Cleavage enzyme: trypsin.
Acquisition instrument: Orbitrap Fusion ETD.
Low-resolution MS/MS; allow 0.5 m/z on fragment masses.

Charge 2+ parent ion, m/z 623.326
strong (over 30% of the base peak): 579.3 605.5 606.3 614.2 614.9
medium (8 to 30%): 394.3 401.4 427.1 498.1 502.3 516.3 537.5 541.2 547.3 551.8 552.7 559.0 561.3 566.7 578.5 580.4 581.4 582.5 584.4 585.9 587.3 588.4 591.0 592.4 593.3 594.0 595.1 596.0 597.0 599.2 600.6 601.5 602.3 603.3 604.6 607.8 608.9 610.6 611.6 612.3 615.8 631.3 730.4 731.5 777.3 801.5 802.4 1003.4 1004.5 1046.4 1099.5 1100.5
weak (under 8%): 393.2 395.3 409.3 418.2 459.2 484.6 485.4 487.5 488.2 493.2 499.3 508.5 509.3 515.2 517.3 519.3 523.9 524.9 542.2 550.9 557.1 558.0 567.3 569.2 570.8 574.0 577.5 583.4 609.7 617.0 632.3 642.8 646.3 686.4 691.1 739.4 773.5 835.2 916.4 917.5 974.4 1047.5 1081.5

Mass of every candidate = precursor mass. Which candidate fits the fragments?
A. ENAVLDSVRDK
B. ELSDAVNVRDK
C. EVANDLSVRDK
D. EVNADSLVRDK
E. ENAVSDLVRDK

Answer: B

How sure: near certain, 99%
Assignments: 418.2 is y3, 427.1 is b4-H2O, 498.1 is b5-H2O, 502.3 is y9++, 516.3 is b5, 559.0 is y10++, 614.2 is precursor-H2O++, 631.3 is y5, 632.3 is y5 M+1, 730.4 is y6, 731.5 is y6 M+1, 801.5 is y7, 916.4 is y8, 917.5 is y8 M+1, 1003.4 is y9, 1004.5 is y9 M+1, 1081.5 is b10-H2O, 1099.5 is b10, 1100.5 is b10 M+1